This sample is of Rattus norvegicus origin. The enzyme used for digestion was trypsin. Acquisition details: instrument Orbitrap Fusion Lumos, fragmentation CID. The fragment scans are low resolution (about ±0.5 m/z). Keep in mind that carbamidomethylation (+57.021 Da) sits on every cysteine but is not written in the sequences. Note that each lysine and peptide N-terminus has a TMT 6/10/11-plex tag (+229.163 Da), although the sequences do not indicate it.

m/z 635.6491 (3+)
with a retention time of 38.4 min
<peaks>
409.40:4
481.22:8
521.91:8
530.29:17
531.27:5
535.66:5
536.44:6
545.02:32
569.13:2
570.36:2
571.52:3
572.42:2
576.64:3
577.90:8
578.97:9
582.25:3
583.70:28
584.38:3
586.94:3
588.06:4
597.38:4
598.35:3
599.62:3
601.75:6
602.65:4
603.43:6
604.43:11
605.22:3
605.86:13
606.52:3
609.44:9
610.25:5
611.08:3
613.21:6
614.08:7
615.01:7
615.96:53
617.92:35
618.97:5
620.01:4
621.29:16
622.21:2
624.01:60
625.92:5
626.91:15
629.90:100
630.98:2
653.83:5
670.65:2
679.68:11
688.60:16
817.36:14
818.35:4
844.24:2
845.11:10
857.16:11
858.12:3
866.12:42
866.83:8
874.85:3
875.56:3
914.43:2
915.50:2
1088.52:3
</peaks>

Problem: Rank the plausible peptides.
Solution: NADTADRDNPSTSRR 99%

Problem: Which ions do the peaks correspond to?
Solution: b3 (530.29) | b3 M+1 (531.27) | y9^2 or b8^2 (545.02) | precursor-18^3 (629.90) | y12^2 (688.60) | b6 or y7 (817.36) | b14-18^2 (857.16) | b14^2 (866.12)